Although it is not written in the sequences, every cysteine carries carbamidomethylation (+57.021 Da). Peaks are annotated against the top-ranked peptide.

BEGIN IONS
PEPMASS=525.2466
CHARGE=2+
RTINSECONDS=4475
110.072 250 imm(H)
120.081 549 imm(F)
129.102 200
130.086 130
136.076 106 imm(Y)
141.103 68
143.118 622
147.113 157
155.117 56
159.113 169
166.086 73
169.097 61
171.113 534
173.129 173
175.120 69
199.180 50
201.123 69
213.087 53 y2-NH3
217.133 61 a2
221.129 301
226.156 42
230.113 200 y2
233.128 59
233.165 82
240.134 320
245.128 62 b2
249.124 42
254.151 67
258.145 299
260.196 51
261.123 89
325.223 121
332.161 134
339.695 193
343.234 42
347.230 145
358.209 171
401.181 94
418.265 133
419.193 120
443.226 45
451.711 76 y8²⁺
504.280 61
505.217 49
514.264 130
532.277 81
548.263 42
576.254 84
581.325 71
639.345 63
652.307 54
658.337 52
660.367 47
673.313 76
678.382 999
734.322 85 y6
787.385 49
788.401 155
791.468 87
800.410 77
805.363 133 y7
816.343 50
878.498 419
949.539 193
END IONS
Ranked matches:
* FPAGFYHPN	70%
* anything else	30%

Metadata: Protease for the digest: trypsin. Acquired with HCD fragmentation.